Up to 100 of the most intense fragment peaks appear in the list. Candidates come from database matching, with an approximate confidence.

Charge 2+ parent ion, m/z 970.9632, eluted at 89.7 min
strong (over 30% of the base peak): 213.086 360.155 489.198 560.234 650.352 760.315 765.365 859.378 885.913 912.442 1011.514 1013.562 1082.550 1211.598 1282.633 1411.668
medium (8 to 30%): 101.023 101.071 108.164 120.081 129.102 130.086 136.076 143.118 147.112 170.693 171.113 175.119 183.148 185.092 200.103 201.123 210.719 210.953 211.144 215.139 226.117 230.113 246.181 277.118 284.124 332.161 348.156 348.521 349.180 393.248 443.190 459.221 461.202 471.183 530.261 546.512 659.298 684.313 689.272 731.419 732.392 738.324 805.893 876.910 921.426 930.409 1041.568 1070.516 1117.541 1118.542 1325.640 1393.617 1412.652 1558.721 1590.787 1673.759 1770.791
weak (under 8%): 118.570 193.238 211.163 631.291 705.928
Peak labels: 147.112 is y1 +K, 246.181 is y2 +V, 393.248 is y3 +F, 650.352 is y5 +QE, 765.365 is y6 +D, 912.442 is y7 +F, 1011.514 is y8 +V, 1082.550 is y9 +A, 1211.598 is y10 +E, 1282.633 is y11 +A, 1411.668 is y12 +E, 1558.721 is y13 +F, 1673.759 is y14 +D, 1770.791 is y15 +P, 885.913 is y15^2+, 921.426 is y16^2+ +A, 171.113 is b2 +VA, 530.261 is b5 +PDF, 659.298 is b6 +E, 859.378 is b8 +AE, 930.409 is b9 +A, 129.102 is y1-H2O, 130.086 is y1-NH3, 876.910 is y15-H2O^2+, 143.118 is a2, 185.092 is internal-PD-CO, 213.086 is internal-PD, 277.118 is internal-FE, 284.124 is internal-APD, 348.156 is internal-FEA, 360.155 is internal-PDF, 489.198 is internal-PDFE, 560.234 is internal-PDFEA, 689.272 is internal-PDFEAE, 101.071 is imm. Q, 120.081 is imm. F
Best match: VAPDFEAEAVFDQEFVK (99%)
Molecular formula: C90H129N19O29 | Calculated monoisotopic mass: 1939.9204 Da | Cleavages seen: 15 of 16 | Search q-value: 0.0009 | Measured neutral mass: 1939.912 Da | Termini: one end was not made by the enzyme

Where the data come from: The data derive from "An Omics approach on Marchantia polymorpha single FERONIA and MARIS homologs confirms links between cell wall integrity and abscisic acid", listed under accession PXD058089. Species sampled: Marchantia polymorpha. Protease used: trypsin. Spectra were recorded on Q Exactive Plus using HCD fragmentation.